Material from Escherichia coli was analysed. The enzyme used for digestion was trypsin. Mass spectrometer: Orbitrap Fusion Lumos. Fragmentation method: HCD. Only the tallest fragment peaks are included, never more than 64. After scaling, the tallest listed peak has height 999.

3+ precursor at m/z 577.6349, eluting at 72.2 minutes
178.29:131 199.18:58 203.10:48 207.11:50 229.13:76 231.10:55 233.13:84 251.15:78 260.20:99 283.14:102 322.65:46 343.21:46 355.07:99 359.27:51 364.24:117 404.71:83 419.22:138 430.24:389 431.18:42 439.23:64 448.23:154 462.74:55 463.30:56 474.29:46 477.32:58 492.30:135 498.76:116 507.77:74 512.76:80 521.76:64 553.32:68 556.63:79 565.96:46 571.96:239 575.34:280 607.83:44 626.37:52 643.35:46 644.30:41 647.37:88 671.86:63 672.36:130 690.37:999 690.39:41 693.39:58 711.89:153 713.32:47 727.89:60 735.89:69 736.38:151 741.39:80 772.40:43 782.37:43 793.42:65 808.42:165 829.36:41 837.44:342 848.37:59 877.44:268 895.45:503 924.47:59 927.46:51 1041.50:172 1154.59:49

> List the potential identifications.
1. HLIVYDEGNLFSAPR	99%

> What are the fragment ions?
y4-NH3++ = 207.11; b2 = 251.15; y3 = 343.21; b3 = 364.24; y4 = 430.24; b4 = 463.30; prec-NH3+++ = 571.96; b5 = 626.37; y6 = 690.39; b6 = 741.39; b8 = 927.46; b9 = 1041.50; b10 = 1154.59
Probably co-isolated: IIHLTDDSFDTDVLK (3+, m/z 577.97): y2 = 260.20; y3 = 359.27; y4 = 474.29; b4 = 477.32; y5 = 575.34; y6 = 690.37; b6 = 693.39; b7 = 808.42; y7 = 837.44; b8 = 895.45; y8 = 924.47